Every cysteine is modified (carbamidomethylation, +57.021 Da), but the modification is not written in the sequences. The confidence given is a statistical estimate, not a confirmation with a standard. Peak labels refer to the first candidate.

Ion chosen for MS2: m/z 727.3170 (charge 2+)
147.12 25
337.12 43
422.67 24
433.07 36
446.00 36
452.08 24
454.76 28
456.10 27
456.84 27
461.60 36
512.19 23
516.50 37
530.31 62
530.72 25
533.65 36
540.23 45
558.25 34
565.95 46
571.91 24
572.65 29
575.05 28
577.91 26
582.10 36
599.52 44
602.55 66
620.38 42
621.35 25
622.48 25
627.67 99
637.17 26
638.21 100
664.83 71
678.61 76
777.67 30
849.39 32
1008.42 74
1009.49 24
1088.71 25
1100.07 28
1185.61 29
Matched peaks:
147.12	y1 +K
620.38	y6
456.10	y8²⁺ +YQ
1008.42	y9 +P
446.00	b4
1009.49	y9 13C
Best hit: [-17.0265]-QSCSPYQGSTEVK
Probability correct: 90%
Chemical formula: C60H92N16O24S; Calculated monoisotopic mass: 1452.6191 Da; Precursor error: +0.2 ppm; Intensity explained: 14%; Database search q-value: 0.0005; From protein: Succinate dehydrogenase subunit C (Tery_0453, Q119B2); Protein positions: 117-129; Organism: Trichodesmium erythraeum; Order not shown by the fragments: Q1-S4, Y6-Q7, G8-V12

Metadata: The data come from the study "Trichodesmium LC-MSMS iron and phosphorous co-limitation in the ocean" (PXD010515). The specimen is from Trichodesmium erythraeum IMS101. The sample: strain: IMS101. The protease used was trypsin. MS used: Orbitrap Fusion. Expect fragment mass errors of up to 0.5 m/z.